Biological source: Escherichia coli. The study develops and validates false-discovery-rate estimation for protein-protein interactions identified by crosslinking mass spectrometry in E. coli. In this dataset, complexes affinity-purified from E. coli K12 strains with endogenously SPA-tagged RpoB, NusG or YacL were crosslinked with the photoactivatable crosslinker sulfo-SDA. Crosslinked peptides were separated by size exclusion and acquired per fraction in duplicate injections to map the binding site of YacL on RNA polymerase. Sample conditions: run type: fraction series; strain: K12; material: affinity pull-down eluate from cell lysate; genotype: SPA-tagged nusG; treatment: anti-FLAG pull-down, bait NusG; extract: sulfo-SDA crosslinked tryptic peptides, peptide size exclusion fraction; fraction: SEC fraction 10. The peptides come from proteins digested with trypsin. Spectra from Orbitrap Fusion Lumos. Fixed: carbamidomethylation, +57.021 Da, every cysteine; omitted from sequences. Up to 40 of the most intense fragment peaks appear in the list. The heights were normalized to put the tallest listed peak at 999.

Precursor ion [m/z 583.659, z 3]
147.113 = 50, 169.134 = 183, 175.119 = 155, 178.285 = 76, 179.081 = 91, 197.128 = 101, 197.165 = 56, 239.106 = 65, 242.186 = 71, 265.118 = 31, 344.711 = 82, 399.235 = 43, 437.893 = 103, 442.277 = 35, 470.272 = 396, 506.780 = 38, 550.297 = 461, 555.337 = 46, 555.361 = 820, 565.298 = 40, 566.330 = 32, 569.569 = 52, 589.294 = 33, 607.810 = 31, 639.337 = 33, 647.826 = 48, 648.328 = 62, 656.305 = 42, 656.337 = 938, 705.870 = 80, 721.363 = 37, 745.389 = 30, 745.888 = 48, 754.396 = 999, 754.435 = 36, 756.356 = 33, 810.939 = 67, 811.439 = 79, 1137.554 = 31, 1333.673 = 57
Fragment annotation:
y1 175.119
y5 589.294
y6 745.389
y9++ 506.780
y10++ 550.297
y11++ 607.810
y12++ 656.337
y13++ 705.870
y14++ 754.396
y15++ 810.939
b2 242.186
y12-NH3++ 647.826
y14-NH3++ 745.888
int PV-CO 169.134
int PV 197.128
y12-NH3++ iso1 648.328
y15++ iso1 811.439
Best hit: KLPVPDSPGLRPTTDR
Estimated confidence: 0.99
Lower-ranked matches: none
Monoisotopic mass: 1747.9581 Da
Backbone bonds with an ion: 10 of 15
From protein: Ribosomal RNA small subunit methyltransferase D (rsmD, P0ADX9)
Protein's organism: Escherichia coli
Precursor neutral mass: 1747.955 Da
Stretches of unproven order: P8-L10, P12-D15